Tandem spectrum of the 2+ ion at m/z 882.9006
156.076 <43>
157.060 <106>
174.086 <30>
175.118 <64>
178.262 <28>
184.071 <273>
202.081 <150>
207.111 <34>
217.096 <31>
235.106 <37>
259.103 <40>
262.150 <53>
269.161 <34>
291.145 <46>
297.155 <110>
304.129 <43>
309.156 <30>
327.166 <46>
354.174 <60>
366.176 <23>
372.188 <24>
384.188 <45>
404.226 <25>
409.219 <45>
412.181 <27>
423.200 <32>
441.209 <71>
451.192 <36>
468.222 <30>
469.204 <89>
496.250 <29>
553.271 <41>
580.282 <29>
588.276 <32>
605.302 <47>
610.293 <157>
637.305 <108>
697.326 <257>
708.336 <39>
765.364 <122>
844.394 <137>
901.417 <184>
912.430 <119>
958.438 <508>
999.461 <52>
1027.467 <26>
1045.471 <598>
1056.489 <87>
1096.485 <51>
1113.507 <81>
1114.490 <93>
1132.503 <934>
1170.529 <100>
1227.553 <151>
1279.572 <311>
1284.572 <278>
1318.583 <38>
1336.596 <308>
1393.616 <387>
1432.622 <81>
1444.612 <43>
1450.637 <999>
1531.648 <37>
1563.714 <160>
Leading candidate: (+57.02)-GSLGGGFSSGGFSGGSFSR
How sure: very low
Observed mass: 1763.787 Da
Peak identities: 174.086 = a2, 175.118 = y1, 184.071 = b2-H2O, 202.081 = b2, 207.111 = internal-FS-CO, 217.096 = internal-FS-H2O, 235.106 = internal-FS, 262.150 = y2, 297.155 = b3-H2O, 354.174 = b4-H2O, 372.188 = b4, 409.219 = y3, 468.222 = b6-H2O, 496.250 = y4, 553.271 = y5, 610.293 = y6, 697.326 = y7, 844.394 = y8, 901.417 = y9, 958.438 = y10, 1027.467 = y11-H2O, 1045.471 = y11, 1114.490 = y12-H2O, 1132.503 = y12, 1279.572 = y13, 1318.583 = y14-H2O, 1336.596 = y14, 1393.616 = y15, 1432.622 = y16-H2O, 1450.637 = y16, 1563.714 = y17

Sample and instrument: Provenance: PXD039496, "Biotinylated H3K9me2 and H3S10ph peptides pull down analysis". Sampled organism(s): Mus musculus. Enzymatic digestion was performed using trypsin. Instrument: Orbitrap Fusion Lumos. Charge deconvolution was applied to those fragments whose charge was readable.